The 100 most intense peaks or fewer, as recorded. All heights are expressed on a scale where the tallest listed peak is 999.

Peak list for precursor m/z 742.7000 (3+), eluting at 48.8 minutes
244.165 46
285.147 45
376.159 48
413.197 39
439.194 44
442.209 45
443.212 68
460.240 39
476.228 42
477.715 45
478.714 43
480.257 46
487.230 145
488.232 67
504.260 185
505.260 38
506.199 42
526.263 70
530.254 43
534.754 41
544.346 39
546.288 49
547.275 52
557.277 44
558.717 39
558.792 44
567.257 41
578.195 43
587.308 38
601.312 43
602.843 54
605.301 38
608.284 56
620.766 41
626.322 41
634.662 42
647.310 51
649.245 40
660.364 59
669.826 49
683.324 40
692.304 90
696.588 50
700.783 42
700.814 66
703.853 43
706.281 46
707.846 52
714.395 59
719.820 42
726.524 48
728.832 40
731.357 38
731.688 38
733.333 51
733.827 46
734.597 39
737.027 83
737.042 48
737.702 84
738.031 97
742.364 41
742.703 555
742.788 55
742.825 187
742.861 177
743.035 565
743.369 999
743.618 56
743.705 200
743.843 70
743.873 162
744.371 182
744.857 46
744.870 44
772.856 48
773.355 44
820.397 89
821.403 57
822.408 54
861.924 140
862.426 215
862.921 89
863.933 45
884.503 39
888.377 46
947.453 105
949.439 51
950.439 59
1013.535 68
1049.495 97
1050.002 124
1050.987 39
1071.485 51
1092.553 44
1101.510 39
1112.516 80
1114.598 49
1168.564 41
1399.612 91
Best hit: KNFNPLLGETYEC[+57.0215]IREDK
Confidence in the match: 99%
Modifications: carbamidomethylation on C13
Formula: C97H152N26O32S
Monoisotopic mass: 2225.0787 Da
Bonds covered: 12 of 17
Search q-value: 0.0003
Residues whose order the peaks leave open: N2-N4, R15-K18
Fragment assignments: {"547.28": "y4", "660.36": "y5", "820.40": "y6", "949.44": "y7", "1112.52": "y8", "1399.61": "y11", "861.92": "y14^2", "1049.50": "y17^2", "504.26": "b4", "601.31": "b5", "714.40": "b6", "884.50": "b8", "1013.54": "b9", "1114.60": "b10", "703.85": "b12^2", "530.25": "y4-NH3", "487.23": "b4-NH3", "737.03": "precursor-NH3^3", "742.70": "precursor^3", "376.16": "int. NFN", "488.23": "b4-NH3 13C", "505.26": "b4 13C", "821.40": "y6 13C", "822.41": "y6 13C2", "862.43": "y14^2 13C", "862.92": "y14^2 13C2", "950.44": "y7 13C", "1050.00": "y17^2 13C"}

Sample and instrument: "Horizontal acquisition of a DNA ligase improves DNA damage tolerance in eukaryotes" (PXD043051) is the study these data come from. The sample was taken from Adineta vaga. Recorded for this sample: material: whole animal soluble protein extract. The digesting enzyme was trypsin. Data acquired on timsTOF Pro.